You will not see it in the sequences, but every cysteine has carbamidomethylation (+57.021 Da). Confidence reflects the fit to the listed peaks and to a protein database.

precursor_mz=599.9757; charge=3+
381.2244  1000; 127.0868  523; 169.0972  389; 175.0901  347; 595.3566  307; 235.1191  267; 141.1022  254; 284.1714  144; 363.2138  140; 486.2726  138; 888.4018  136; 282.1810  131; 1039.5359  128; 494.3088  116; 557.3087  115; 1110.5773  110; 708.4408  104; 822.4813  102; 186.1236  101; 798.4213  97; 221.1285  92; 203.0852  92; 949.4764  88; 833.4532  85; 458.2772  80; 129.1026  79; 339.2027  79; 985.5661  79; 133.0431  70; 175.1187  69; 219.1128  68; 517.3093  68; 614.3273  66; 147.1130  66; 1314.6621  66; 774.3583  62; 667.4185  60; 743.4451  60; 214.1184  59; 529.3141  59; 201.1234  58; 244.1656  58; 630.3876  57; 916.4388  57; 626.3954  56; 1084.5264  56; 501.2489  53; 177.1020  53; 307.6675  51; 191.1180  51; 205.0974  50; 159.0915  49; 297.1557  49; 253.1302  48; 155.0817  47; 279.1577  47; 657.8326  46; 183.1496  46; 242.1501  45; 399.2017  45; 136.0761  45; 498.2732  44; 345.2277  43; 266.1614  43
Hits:
1. AMPALGFAGCNLTIPHK | confident, 99%
Modified residues: only the fixed ones
Molecular formula: C80H128N22O21S2
Theoretical neutral mass: 1796.9066 Da
Observed mass: 1796.905 Da
Order not fixed by the main ion series: A1-M2, P3-L5, G6-F7, G9-C10
Marked peaks:
m/z 129.1026: y1-H2O
m/z 133.0431: immonium C(cam)
m/z 147.1130: y1
m/z 175.0901: a2
m/z 191.1180: y3++
m/z 203.0852: b2
m/z 242.1501: internal ALG
m/z 266.1614: y2-H2O
m/z 282.1810: internal PAL
m/z 284.1714: y2
m/z 339.2027: internal PALG
m/z 363.2138: y3-H2O
m/z 381.2244: y3
m/z 486.2726: internal PALGF
m/z 494.3088: y4
m/z 557.3087: internal PALGFA
m/z 595.3566: y5
m/z 657.8326: y12++
m/z 708.4408: y6
m/z 798.4213: y15++
m/z 822.4813: y7
m/z 1039.5359: y9
m/z 1110.5773: y10
m/z 1314.6621: y12

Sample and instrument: Sample source (organism): Methylocystis hydrogenophila. Sample conditions: strain: SC2; material: cells. Proteins were subjected to digestion with trypsin. Measured on Q Exactive.